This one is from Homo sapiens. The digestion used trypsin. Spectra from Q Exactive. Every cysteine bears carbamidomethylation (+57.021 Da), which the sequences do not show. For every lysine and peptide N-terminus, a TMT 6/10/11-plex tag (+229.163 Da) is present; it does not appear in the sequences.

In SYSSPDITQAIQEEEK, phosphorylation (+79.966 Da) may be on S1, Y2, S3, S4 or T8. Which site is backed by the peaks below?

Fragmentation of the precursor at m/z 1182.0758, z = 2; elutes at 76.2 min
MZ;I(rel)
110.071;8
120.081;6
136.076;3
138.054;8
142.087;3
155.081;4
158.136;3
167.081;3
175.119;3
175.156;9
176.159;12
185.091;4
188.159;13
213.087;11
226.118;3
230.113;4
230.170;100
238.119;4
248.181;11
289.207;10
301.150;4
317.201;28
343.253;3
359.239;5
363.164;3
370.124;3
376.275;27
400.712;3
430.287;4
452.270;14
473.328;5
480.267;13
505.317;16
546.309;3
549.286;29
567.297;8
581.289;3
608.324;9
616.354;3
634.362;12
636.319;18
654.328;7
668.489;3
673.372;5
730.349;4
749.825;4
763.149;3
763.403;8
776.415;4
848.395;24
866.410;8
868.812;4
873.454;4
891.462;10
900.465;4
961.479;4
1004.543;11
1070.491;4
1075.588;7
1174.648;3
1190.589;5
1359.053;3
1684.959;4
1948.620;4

T8 accounts for b4 at 654.328 and b6 at 866.410, which S4 cannot do. Modification at T8 explains b3 at 567.297, b4 at 654.328 and b6 at 866.410; modification at S3 does not. Modification at T8 explains b2 at 480.267, b3 at 567.297 and b6 at 866.410; modification at Y2 does not. The location is T8: SYSSPDIT[Phospho]QAIQEEEK.

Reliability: 0.85
Other possibilities: SYSS[Phospho]PDITQAIQEEEK, 0.15
What each peak is under the best match:
ion	m/z
y1	376.275
y2	505.317
y3	634.362
y4	763.403
y5	891.462
y6	1004.543
y7	1075.588
b1	317.201
b2	480.267
b3	567.297
b4	654.328
b6	866.410
y3-H2O	616.354
y5-H2O	873.454
b3-H2O	549.286
b4-H2O	636.319
b6-H2O	848.395
b7-H2O	961.479
b9-H3PO4	1190.589
a1	289.207
a2	452.270
internal SP-H2O	167.081
internal SP	185.091
internal PD	213.087
Y immonium	136.076
intact tag	230.170